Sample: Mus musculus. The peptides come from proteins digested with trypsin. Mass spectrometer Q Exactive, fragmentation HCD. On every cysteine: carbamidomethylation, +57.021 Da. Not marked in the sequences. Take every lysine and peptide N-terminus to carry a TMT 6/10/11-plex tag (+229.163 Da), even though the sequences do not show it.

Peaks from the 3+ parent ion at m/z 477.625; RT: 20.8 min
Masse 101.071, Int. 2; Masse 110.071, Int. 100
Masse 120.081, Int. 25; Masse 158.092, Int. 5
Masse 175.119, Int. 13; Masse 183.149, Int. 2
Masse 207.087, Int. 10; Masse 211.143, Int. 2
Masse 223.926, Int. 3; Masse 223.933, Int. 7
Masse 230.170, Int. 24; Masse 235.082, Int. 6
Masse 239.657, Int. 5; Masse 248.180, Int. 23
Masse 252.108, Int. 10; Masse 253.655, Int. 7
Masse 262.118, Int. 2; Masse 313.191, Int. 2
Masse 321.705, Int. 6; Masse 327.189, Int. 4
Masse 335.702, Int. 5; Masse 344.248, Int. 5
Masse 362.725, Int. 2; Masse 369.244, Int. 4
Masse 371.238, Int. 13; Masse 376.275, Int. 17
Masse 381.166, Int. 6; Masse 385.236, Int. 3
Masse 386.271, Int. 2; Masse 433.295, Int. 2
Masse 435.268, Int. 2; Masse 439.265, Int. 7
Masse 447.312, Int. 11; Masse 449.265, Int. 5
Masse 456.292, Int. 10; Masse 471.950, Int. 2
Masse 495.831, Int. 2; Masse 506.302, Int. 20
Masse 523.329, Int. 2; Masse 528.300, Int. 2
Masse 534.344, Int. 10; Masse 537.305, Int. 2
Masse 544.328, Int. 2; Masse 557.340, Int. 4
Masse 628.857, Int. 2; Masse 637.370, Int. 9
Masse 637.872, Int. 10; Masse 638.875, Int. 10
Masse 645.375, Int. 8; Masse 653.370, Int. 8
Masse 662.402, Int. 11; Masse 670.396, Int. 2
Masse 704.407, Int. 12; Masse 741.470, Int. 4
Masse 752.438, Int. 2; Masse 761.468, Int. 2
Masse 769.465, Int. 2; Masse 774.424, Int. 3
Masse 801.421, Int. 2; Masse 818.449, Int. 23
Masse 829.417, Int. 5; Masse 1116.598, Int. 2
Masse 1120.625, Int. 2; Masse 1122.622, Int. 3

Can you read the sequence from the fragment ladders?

Precursor record: m/z 477.625 | charge 3+ | neutral mass 1429.853 Da.

y series, C-terminal end first, starting from the mass of water plus a proton (19.018):
y1 376.275: +357.257 = K(+229.16)
y2 447.312: +71.037 = A
y3 534.344: +87.032 = S
y4 662.402: +128.058 = Q
y5 761.468: +99.066 = V
Remainder from the last y ion to MH+: 669.39 = a gap (residues unknown)

b ladder, read from the N-terminal end, beginning with a proton (1.007):
b1 386.271: +385.264 = R with the terminal +229.16
b2 523.329: +137.058 = H
b3 670.396: +147.067 = F
b4 769.465: +99.069 = V

The matching peptide is RHFVQSAK; 1429.856 Da is its calculated mass.

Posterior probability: 99%
Assignments:
* 101.071 = imm(Q)
* 110.071 = imm(H)
* 120.081 = imm(F)
* 230.170 = whole tag
* 253.655 = b2-NH3²⁺
* 327.189 = b3-NH3²⁺
* 335.702 = b3²⁺
* 376.275 = y1
* 385.236 = b4²⁺
* 386.271 = b1
* 447.312 = y2
* 449.265 = b5²⁺
* 471.950 = p-NH3³⁺
* 506.302 = b2-NH3
* 523.329 = b2
* 528.300 = b7²⁺
* 534.344 = y3
* 645.375 = y4-NH3
* 653.370 = b3-NH3
* 662.402 = y4
* 670.396 = b3
* 741.470 = a4
* 752.438 = b4-NH3
* 761.468 = y5
* 769.465 = b4